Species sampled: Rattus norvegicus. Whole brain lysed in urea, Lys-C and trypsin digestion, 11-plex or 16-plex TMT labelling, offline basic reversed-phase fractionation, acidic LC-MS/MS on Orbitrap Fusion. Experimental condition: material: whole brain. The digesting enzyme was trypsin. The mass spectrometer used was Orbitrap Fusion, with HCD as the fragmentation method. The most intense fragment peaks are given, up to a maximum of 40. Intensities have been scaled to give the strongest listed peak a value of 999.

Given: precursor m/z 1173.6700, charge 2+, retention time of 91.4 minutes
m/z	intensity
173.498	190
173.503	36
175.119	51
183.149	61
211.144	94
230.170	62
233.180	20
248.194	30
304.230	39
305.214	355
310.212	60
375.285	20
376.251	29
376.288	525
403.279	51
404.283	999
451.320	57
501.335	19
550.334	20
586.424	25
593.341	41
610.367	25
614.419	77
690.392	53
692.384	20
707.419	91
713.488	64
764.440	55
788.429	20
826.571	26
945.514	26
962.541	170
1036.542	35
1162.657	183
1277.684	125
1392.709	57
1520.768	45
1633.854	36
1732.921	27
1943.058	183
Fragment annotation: 175.119 y_1, 610.367 y_5, 707.419 y_6, 764.440 y_7, 962.541 y_9, 1162.657 y_11, 1277.684 y_12, 1392.709 y_13, 1520.768 y_14, 1633.854 y_15, 1732.921 y_16, 1943.058 y_18, 404.283 b_1, 501.335 b_2, 614.419 b_3, 713.488 b_4, 826.571 b_5, 593.341 y_5-NH3, 690.392 y_6-NH3, 945.514 y_9-NH3, 376.288 a_1, 586.424 a_3, 183.149 int(PI-CO), 211.144 int(PI), 310.212 int(PIV), 305.214 intact tag
Possible identities: {"(tmtpro)-VPIVIQDDSLPTGPPPQIR": 0.99}
Mass error: -1.1 ppm
Intensity explained: 85%
Cleavages seen: 13 of 18
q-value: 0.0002